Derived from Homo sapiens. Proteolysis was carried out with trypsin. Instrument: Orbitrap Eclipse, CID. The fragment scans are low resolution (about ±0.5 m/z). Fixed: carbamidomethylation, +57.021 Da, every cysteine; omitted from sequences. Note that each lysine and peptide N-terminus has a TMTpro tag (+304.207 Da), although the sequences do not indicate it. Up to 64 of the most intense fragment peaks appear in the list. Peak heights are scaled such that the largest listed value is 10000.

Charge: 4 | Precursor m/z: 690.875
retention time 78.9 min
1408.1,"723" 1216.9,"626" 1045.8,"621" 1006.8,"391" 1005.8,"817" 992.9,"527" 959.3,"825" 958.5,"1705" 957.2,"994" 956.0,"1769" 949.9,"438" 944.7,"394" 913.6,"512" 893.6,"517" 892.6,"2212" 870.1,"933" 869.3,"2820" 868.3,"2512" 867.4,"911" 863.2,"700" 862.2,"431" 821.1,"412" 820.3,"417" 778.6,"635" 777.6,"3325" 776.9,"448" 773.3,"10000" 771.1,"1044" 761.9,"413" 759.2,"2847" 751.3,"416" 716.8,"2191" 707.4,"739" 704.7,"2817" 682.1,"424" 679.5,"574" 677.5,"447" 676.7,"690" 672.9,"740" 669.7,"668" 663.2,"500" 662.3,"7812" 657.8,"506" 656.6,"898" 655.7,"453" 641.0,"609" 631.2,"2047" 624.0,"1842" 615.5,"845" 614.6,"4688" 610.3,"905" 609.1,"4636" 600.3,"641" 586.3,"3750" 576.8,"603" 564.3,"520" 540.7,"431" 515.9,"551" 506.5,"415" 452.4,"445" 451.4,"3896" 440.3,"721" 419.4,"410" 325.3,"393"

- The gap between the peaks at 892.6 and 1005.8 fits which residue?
  A difference of 113.2 is observed; it matches leucine or isoleucine (L/I), residue mass 113.1.

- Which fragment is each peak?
  773.3 is b10++, 662.3 is b14+++, 614.6 is y2, 609.1 is y7++, 451.4 is y1, 586.3 is b12+++, 777.6 is y3, 704.7 is b9++, 892.6 is y4, 716.8 is b15+++, 631.2 is b8++, 624.0 is b13+++, 771.1 is b16+++, 615.5 is y2 iso1, 1005.8 is y5, 1408.1 is b9, 778.6 is y3 iso1, 1216.9 is y7, 893.6 is y4 iso1, 452.4 is y1 iso1, 419.4 is b1, 1006.8 is y5 iso1

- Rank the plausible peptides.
  NPRPVTYQFHPNLDYYK 0.99

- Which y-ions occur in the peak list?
  y1, y2, y3, y4, y5 and y7.

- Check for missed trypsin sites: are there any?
  No missed sites.

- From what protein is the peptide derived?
  TBC1 domain family member 5 (TBC1D5, Q92609), residues 417 to 433.

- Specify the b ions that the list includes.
  b1, b8, b9, b10, b12, b13, b14, b15 and b16.